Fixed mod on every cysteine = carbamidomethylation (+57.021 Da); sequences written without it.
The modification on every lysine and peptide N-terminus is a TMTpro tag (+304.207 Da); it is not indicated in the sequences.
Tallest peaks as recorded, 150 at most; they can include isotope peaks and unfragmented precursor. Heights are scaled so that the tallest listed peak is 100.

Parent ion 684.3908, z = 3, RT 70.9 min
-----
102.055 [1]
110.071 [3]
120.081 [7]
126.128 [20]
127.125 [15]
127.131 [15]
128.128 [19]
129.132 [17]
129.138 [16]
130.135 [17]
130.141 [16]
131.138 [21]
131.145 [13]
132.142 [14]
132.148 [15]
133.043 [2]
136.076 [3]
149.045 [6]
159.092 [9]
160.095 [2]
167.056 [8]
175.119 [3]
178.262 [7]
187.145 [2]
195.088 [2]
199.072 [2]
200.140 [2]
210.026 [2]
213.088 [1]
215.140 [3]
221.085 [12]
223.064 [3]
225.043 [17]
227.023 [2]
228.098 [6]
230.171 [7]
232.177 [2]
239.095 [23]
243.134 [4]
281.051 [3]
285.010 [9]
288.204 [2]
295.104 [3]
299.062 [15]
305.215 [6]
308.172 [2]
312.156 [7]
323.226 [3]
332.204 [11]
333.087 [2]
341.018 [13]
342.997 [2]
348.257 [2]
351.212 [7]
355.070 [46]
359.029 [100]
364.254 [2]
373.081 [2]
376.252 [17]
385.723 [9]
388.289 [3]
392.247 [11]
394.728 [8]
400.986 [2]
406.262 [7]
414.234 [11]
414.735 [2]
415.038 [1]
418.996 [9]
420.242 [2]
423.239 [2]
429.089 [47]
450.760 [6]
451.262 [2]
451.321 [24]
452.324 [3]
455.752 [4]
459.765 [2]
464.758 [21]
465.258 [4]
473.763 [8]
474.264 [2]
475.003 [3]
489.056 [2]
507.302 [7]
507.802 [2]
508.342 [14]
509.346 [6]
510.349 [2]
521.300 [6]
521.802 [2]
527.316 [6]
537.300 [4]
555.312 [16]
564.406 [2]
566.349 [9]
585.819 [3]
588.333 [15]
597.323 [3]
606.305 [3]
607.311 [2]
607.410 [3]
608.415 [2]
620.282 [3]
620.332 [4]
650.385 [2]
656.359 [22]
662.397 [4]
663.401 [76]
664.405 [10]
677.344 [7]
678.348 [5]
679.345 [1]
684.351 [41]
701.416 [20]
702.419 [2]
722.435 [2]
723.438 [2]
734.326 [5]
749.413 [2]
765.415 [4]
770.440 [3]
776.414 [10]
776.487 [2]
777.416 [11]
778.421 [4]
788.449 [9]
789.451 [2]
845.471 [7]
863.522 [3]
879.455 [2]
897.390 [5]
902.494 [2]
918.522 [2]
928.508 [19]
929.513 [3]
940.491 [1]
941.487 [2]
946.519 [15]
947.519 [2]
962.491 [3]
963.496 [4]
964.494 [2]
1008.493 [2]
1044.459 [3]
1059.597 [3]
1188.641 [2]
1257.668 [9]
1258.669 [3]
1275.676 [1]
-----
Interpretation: APDLSGTLESIPDK
Assignment confidence: 0.99
Calculated mass: 2050.1443 Da
Cleavages seen: 12 of 13
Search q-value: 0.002
From protein: Apolipoprotein C-I (Apoc1, P34928)
Protein positions: 27-40
Species: Mus musculus
Stretches of unproven order: P2-D3
Explained peaks:
| m/z | ion |
|---|---|
| 663.401 | y3 |
| 451.321 | y1 |
| 131.138 | reporter |
| 701.416 | b4 |
| 126.128 | reporter |
| 928.508 | b7-H2O |
| 128.128 | reporter |
| 376.252 | b1 |
| 129.132 | reporter |
| 130.135 | reporter |
| 129.138 | reporter |
| 130.141 | reporter |
| 588.333 | b3 |
| 946.519 | b7 |
| 132.148 | reporter |
| 127.125 | reporter |
| 127.131 | reporter |
| 132.142 | reporter |
| 131.145 | reporter |
| 332.204 | y3++ |
| 664.405 | y3 isotope |
| 1257.668 | b10-H2O |
| 788.449 | b5 |
| 566.349 | y2 |
| 845.471 | b6 |
| 305.215 | cleaved tag |
| 863.522 | y5 |
| 452.324 | y1 isotope |
| 770.440 | b5-H2O |
| 929.513 | b7-H2O isotope |
| 1258.669 | b10-H2O isotope |
| 1059.597 | b8 |
| 947.519 | b7 isotope |
| 918.522 | a7 |
| 1188.641 | b9 |
| 702.419 | b4 isotope |
| 789.451 | b5 isotope |
| 776.487 | y4 |
| 348.257 | a1 |
| 1275.676 | b10 |
| 102.055 | Imm-E |

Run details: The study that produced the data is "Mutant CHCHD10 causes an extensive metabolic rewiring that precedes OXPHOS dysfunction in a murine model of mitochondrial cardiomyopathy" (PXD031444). Source organism: Mus musculus. Protease for the digest: trypsin. MS2 spectra: HCD, acquired on Orbitrap Fusion Lumos.